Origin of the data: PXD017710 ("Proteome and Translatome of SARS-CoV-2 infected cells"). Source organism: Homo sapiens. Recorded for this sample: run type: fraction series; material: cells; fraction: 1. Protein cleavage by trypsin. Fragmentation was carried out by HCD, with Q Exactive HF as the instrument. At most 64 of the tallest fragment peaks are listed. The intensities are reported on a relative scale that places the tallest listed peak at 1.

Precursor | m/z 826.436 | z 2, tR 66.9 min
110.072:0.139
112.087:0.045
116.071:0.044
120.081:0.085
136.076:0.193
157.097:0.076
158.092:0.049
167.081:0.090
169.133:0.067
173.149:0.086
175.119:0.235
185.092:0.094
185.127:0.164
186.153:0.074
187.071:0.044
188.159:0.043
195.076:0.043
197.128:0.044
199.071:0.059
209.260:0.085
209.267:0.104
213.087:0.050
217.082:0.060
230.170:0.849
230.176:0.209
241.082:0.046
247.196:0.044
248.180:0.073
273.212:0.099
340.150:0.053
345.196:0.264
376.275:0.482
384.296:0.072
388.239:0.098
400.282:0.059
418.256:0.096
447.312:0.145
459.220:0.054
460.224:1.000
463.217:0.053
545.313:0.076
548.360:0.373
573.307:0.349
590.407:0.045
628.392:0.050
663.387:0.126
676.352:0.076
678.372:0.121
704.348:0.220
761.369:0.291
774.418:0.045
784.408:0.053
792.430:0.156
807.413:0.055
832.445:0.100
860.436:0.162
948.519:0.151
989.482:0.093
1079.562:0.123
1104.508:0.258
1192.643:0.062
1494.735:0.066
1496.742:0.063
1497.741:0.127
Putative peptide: [TMT6plex]-DDLMGVEDTAK[TMT6plex] (99%)
Elemental formula: C64[13C]8H120N14[15N]2O25S; Calculated mass: 1650.8540 Da; Intensity explained: 63%; Cleavages seen: 10 of 10; Organism: Homo sapiens; Order not shown by the fragments: none
Identified fragments:
110.072:0.139 = none
112.087:0.045 = none
116.071:0.044 = none
120.081:0.085 = none
136.076:0.193 = none
157.097:0.076 = GV internal
158.092:0.049 = none
167.081:0.090 = none
169.133:0.067 = none
173.149:0.086 = none
175.119:0.235 = none
185.092:0.094 = none
185.127:0.164 = none
186.153:0.074 = none
187.071:0.044 = none
188.159:0.043 = none
195.076:0.043 = none
197.128:0.044 = none
199.071:0.059 = DT-H2O internal
209.260:0.085 = none
209.267:0.104 = none
213.087:0.050 = none
217.082:0.060 = DT internal
230.170:0.849 = whole tag
230.176:0.209 = none
241.082:0.046 = none
247.196:0.044 = none
248.180:0.073 = none
273.212:0.099 = none
340.150:0.053 = none
345.196:0.264 = b1
376.275:0.482 = y1
384.296:0.072 = none
388.239:0.098 = none
400.282:0.059 = none
418.256:0.096 = none
447.312:0.145 = y2
459.220:0.054 = none
460.224:1.000 = b2
463.217:0.053 = none
545.313:0.076 = a3
548.360:0.373 = y3
573.307:0.349 = b3
590.407:0.045 = none
628.392:0.050 = none
663.387:0.126 = y4
676.352:0.076 = a4
678.372:0.121 = none
704.348:0.220 = b4
761.369:0.291 = b5
774.418:0.045 = y5-H2O
784.408:0.053 = none
792.430:0.156 = y5
807.413:0.055 = none
832.445:0.100 = a6
860.436:0.162 = b6
948.519:0.151 = y7
989.482:0.093 = b7
1079.562:0.123 = y8
1104.508:0.258 = b8
1192.643:0.062 = y9
1494.735:0.066 = none
1496.742:0.063 = none
1497.741:0.127 = none